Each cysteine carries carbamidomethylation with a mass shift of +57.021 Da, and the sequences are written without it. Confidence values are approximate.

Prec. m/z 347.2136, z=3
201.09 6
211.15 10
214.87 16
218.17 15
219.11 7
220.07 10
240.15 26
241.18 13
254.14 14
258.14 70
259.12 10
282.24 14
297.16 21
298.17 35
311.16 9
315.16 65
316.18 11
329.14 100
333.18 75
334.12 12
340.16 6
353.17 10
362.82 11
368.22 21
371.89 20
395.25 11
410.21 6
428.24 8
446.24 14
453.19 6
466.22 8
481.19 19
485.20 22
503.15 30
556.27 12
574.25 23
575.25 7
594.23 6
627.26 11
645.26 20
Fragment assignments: 258.14 -> y2-H2O; 298.17 -> b3; 333.18 -> y3; 371.89 -> y8 2+; 395.25 -> b4; 428.24 -> y9 2+ or y4-H2O; 446.24 -> y4; 466.22 -> b5; 485.20 -> y10 2+ or y5-H2O; 503.15 -> y5; 574.25 -> y6; 575.25 -> y6 iso1; 594.23 -> b7; 645.26 -> y7
Proposed peptides:
- AIIPAAGLGTR (confidence 0.99)
Formula: C46H82N14O13; Calculated monoisotopic mass: 1038.6186 Da; Error: +0.4 ppm; Matched intensity: 43%; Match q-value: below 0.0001; Protein match: UTP--glucose-1-phosphate uridylyltransferase (gtaB, Q05852); Position in protein: 7-17; Taxon: Bacillus subtilis; Neutral mass: 1038.619 Da; Residues whose order the peaks leave open: A1-I3, G9-R11

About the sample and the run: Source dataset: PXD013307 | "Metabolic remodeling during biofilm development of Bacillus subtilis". Sample species: Bacillus subtilis subsp. subtilis NCIB 3610 = ATCC 6051 = DSM 10. Experimental condition: strain: NCIB 3610; material: pellicle biofilm cells; time: 32 h. The protein sample was treated with trypsin for digestion. The technique used to fragment the peptides was HCD. The fragment scans are low resolution (about ±0.5 m/z).